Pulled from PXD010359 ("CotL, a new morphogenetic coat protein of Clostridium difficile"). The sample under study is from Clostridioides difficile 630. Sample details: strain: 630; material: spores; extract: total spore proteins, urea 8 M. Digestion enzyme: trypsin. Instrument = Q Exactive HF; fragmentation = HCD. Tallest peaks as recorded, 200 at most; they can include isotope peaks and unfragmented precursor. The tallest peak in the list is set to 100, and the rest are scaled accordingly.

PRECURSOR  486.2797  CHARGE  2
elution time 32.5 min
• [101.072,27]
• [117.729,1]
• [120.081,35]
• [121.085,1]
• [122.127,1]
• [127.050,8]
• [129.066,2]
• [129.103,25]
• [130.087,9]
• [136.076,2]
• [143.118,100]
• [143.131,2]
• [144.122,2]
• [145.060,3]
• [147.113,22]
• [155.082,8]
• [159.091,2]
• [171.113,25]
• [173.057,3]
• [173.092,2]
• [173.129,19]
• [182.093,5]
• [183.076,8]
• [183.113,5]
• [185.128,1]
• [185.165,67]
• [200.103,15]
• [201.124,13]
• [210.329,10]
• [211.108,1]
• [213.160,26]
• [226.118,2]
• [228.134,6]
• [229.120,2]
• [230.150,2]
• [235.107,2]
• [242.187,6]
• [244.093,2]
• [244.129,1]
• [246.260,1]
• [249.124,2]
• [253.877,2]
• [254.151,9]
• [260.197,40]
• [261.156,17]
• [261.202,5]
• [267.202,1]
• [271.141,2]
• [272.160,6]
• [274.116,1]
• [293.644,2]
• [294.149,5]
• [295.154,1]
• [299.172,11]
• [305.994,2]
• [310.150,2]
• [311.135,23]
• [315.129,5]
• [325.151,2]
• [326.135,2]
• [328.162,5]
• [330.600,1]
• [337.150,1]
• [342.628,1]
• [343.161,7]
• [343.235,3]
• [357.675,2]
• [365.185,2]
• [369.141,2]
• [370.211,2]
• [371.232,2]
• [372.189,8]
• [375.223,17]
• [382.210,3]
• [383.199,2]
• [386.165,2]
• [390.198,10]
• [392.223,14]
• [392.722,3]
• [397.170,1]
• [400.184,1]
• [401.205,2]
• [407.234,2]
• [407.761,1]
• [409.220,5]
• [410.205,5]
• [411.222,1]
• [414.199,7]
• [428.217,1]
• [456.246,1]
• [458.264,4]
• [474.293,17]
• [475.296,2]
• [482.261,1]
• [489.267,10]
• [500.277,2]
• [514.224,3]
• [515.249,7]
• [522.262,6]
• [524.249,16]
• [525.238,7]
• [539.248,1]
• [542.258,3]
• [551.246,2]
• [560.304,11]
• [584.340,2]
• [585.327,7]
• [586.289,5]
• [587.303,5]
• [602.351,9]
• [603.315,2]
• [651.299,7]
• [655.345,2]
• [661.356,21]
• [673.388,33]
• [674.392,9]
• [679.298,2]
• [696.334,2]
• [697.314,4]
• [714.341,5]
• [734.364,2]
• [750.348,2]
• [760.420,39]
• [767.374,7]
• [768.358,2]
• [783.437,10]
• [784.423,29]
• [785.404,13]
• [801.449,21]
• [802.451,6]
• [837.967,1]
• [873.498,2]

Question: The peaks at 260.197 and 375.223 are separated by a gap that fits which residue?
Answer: Gap of 115.026 observed, consistent with residue mass 115.027 for aspartate (D).

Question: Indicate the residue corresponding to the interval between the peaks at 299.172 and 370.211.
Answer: Difference 71.039, in line with alanine (A) (residue mass 71.037).

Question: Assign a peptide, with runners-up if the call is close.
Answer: AVQAQVDLK
Confidence in the match: almost certain
Other possibilities: none

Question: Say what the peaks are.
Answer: {"147.113": "y(1)", "260.197": "y(2)", "375.223": "y(3)", "474.293": "y(4)", "602.351": "y(5)", "673.388": "y(6)", "801.449": "y(7)", "171.113": "b(2)", "299.172": "b(3)", "370.211": "b(4)", "129.103": "y(1)-18", "130.087": "y(1)-17", "242.187": "y(2)-18", "584.340": "y(5)-18", "585.327": "y(5)-17", "783.437": "y(7)-18", "784.423": "y(7)-17", "392.223": "y(7)-18^2+", "143.118": "a(2)", "328.162": "internal QAQ", "343.161": "internal QVD", "414.199": "internal AQVD", "456.246": "internal QVDL", "101.072": "imm. Q", "144.122": "a(2) iso1", "261.202": "y(2) iso1", "392.722": "y(7)-18^2+ iso1", "475.296": "y(4) iso1", "674.392": "y(6) iso1", "802.451": "y(7) iso1"}

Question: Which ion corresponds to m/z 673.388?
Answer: At m/z 673.388: y(6), corresponding to the last 6 residues (AQVDLK), charge 1+.

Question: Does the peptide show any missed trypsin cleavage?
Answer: No, none.